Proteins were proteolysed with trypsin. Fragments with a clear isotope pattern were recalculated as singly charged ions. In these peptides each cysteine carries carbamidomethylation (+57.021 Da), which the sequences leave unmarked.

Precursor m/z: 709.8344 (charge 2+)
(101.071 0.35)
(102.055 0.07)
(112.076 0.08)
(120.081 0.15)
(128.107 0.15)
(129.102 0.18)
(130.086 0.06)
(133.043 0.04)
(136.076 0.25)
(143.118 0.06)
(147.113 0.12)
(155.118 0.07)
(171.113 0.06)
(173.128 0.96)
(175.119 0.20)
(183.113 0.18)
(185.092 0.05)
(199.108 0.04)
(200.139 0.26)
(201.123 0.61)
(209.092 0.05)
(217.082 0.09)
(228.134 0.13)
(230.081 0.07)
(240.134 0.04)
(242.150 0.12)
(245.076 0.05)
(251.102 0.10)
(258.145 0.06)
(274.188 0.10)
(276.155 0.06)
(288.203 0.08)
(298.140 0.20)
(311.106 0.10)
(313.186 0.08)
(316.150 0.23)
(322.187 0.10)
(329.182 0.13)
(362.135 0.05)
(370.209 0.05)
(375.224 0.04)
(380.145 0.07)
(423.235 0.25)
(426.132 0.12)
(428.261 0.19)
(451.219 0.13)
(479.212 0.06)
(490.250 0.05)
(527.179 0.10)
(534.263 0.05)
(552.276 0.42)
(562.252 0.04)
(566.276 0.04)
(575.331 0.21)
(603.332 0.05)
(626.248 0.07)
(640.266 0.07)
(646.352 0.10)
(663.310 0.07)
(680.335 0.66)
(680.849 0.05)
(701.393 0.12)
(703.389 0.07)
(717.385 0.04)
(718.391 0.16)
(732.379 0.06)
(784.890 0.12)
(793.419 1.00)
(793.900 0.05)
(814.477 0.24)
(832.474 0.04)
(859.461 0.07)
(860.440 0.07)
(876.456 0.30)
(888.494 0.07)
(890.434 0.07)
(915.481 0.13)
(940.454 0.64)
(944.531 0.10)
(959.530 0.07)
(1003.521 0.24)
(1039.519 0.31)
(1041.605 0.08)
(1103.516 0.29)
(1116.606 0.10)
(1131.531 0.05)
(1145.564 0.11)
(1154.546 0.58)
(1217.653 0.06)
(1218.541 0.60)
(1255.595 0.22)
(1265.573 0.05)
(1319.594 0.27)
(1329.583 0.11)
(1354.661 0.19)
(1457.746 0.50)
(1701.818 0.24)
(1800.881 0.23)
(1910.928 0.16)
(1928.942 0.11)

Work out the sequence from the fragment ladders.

Neutral mass 1417.654 Da (precursor m/z 709.8344, 2+).

Reading from the C-terminal end, the y series starts at water plus a proton (19.018):
y1 175.119: +156.101 = R
y2 322.187: +147.068 = F
y3 423.235: +101.048 = T
y4 552.276: +129.041 = E
y5 680.335: +128.059 = Q
y6 793.419: +113.084 = L/I
y7 940.454: +147.035 = M(+15.99)
y8 1103.516: +163.062 = Y
y9 1218.541: +115.025 = D
y10 1319.594: +101.053 = T
From the end of the y ladder to the whole peptide (MH+): 99.07 = V

b series from the N-terminal end, starting value H+ (1.007):
b2 201.123: +200.116 = tentatively L/I + S, or T + V, order unknown
b3 316.150: +115.027 = D
b4 479.212: +163.062 = Y
b5 626.248: +147.036 = M(+15.99)

Matched to VTDYM(+15.99)LQETFR, 1417.655 Da calc. Caveat: nothing in these steps tells L from I.

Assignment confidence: secure
Assigned peaks: 175.119 [y1], 322.187 [y2], 423.235 [y3], 552.276 [y4], 680.335 [y5], 793.419 [y6], 940.454 [y7], 1103.516 [y8], 1218.541 [y9], 1319.594 [y10], 201.123 [b2], 316.150 [b3], 479.212 [b4], 626.248 [b5], 534.263 [y4-H2O], 663.310 [y5-NH3], 876.456 [y7-CH4SO], 1039.519 [y8-CH4SO], 1154.546 [y9-CH4SO], 1255.595 [y10-CH4SO], 183.113 [b2-H2O], 298.140 [b3-H2O], 562.252 [b5-CH4SO], 173.128 [a2], 451.219 [a4], 217.082 [TD internal], 242.150 [LQ internal], 311.106 [YM(+15.99) internal], 362.135 [TDY-H2O internal], 380.145 [TDY internal], 426.132 [DYM(+15.99) internal], 527.179 [TDYM(+15.99) internal], 101.071 [Imm-Q], 102.055 [Imm-E], 120.081 [Imm-F], 136.076 [Imm-Y]